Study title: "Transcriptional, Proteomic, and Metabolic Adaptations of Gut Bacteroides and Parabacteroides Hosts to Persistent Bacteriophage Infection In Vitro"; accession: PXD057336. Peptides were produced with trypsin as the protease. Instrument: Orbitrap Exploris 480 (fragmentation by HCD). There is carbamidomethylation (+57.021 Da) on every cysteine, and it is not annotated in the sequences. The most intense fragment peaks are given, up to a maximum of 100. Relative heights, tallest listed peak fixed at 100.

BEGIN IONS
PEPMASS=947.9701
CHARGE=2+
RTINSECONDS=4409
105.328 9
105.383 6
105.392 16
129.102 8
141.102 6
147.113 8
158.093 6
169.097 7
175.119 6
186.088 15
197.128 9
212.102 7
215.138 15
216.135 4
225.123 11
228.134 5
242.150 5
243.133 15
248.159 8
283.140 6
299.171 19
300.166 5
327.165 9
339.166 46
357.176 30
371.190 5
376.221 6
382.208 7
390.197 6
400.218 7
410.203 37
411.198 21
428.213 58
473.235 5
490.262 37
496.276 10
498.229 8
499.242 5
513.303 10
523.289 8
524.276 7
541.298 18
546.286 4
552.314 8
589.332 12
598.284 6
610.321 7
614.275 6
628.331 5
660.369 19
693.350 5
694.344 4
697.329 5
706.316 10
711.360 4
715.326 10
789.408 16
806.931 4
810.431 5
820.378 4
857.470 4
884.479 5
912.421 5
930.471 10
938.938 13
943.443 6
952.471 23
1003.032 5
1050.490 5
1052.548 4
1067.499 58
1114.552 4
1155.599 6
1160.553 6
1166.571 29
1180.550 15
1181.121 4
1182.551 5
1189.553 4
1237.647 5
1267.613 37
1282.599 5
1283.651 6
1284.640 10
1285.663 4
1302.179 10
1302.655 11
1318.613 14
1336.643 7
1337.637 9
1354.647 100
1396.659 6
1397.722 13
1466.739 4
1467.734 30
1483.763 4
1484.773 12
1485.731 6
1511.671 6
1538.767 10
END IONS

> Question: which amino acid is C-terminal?
The residue is lysine (K).

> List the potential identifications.
ELNALSTVDYEAVNQTK, 99%

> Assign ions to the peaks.
y1 (147.113); y2 (248.159); y3 (376.221); y4 (490.262); y5 (589.332); y6 (660.369); y7 (789.408); y8 (952.471); y9 (1067.499); y10 (1166.571); y11 (1267.613); y12 (1354.647); y13 (1467.734); y14 (1538.767); b2 (243.133); b3 (357.176); b4 (428.213); b5 (541.298); b6 (628.331); y1-H2O (129.102); y4-NH3 (473.235); y12-H2O (1336.643); b2-H2O (225.123); b3-H2O (339.166); b4-H2O (410.203); b5-H2O (523.289); b5-NH3 (524.276); b6-H2O (610.321); b7-H2O (711.360); b8-H2O (810.431); a2 (215.138); a4 (400.218); a5 (513.303); internal-NA-CO (158.093); internal-NA (186.088); internal-LN (228.134); internal-LNA (299.171); y12-H2O 13C (1337.637)